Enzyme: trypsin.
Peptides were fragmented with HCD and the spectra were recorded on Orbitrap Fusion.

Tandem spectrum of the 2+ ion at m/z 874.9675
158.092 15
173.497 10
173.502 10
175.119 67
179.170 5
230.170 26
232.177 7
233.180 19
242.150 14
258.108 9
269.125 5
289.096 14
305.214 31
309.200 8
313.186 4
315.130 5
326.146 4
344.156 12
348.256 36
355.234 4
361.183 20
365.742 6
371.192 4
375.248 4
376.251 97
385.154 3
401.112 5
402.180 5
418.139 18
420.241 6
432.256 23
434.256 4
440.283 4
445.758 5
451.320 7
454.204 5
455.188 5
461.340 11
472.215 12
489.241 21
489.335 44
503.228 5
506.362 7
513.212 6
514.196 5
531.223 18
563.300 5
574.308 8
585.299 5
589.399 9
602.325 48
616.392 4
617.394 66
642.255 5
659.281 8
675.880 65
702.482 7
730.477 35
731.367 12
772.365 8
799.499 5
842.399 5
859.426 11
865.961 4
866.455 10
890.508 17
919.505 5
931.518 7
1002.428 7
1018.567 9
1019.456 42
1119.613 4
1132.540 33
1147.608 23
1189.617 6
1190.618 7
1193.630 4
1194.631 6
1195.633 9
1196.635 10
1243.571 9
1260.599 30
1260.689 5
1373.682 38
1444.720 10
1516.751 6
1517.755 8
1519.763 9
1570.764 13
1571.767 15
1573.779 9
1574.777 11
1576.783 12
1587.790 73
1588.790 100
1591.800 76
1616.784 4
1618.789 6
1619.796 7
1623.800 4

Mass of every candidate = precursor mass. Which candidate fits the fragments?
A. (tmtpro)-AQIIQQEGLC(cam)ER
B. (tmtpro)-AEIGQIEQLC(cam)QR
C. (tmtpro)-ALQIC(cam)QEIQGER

Answer: C

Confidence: 99%
Fragment ions: y1 at 175.119, y3 at 361.183, y4 at 489.241, y5 at 602.325, y6 at 731.367, y7 at 859.426, y8 at 1019.456, y9 at 1132.540, y10 at 1260.599, y11 at 1373.682, b1 at 376.251, b2 at 489.335, b3 at 617.394, b4 at 730.477, b5 at 890.508, b6 at 1018.567, b7 at 1147.608, b8 at 1260.689, y1-NH3 at 158.092, y3-NH3 at 344.156, y4-NH3 at 472.215, y5-NH3 at 585.299, y7-NH3 at 842.399, y8-NH3 at 1002.428, y10-NH3 at 1243.571, a1 at 348.256, a2 at 461.340, a3 at 589.399, a4 at 702.482, a7 at 1119.613, precursor-H2O(2+) at 865.961, precursor-NH3(2+) at 866.455, LQ internal at 242.150, QE internal at 258.108, C(cam)Q internal at 289.096, QGE internal at 315.130, LQI internal at 355.234, QEI internal at 371.192, QIC(cam) internal at 402.180, C(cam)QE internal at 418.139, IC(cam)QE internal at 531.223, intact tag at 305.214